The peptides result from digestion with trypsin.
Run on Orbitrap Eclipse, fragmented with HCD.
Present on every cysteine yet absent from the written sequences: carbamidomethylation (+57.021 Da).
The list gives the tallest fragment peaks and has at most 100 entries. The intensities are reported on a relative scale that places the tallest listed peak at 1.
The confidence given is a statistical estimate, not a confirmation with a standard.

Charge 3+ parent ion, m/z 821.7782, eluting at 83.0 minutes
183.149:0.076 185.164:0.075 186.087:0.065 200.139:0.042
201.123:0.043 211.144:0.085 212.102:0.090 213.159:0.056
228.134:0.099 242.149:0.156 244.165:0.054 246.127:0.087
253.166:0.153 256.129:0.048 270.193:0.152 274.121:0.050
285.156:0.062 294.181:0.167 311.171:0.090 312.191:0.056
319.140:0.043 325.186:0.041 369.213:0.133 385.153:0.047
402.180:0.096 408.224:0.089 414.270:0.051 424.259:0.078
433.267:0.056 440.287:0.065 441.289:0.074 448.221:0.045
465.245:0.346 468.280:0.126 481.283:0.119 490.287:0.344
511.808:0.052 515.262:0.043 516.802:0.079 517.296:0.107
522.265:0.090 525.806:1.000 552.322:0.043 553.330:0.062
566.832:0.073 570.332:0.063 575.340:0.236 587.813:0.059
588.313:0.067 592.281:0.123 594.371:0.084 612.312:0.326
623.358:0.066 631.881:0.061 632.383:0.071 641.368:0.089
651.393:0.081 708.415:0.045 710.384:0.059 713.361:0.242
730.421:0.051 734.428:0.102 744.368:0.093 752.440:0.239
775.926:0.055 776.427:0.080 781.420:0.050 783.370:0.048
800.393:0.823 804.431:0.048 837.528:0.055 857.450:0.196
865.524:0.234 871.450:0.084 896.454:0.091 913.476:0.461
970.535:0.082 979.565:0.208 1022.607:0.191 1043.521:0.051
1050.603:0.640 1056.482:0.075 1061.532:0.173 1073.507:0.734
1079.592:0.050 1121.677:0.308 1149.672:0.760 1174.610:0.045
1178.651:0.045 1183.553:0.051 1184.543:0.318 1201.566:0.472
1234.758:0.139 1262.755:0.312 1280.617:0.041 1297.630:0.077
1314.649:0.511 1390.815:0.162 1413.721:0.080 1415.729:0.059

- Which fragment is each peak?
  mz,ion
294.181,y(2)+
408.224,y(3)+
465.245,y(4)+
612.312,y(5)+
713.361,y(6)+
800.393,y(7)+
913.476,y(8)+
1073.507,y(9)+
1201.566,y(10)+
1314.649,y(11)+
1413.721,y(12)+
270.193,b(2)+
481.283,b(4)+
594.371,b(5)+
651.393,b(6)+
752.440,b(7)+
865.524,b(8)+
433.267,b(8)++
979.565,b(9)+
490.287,b(9)++
1050.603,b(10)+
525.806,b(10)++
1149.672,b(11)+
575.340,b(11)++
1262.755,b(12)+
631.881,b(12)++
1390.815,b(13)+
775.926,b(14)++
448.221,y(4)-NH3+
783.370,y(7)-NH3+
896.454,y(8)-NH3+
1056.482,y(9)-NH3+
1183.553,y(10)-H2O+
1184.543,y(10)-NH3+
592.281,y(10)-H2O++
1297.630,y(11)-NH3+
253.166,b(2)-NH3+
734.428,b(7)-H2O+
424.259,b(8)-H2O++
516.802,b(10)-H2O++
517.296,b(10)-NH3++
566.832,b(11)-NH3++
837.528,a(8)+
1022.607,a(10)+
1121.677,a(11)+
1234.758,a(12)+
185.164,int VL-CO
186.087,int NA
200.139,int NL-CO
201.123,int IS
212.102,int PN
213.159,int VL
228.134,int NL
242.149,int LQ
246.127,int CI-CO
274.121,int CI
285.156,int NLG
319.140,int FGN
325.186,int PNL
402.180,int LQC
515.262,int LQCI
632.383,b(12)++ M+1
776.427,b(14)++ M+1

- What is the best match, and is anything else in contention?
  LRPNLGTLNAVLQCISTFGNFK, 99%

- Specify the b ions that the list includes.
  b2, b4, b5, b6, b7, b8, b9, b10, b11, b12, b13 and b14.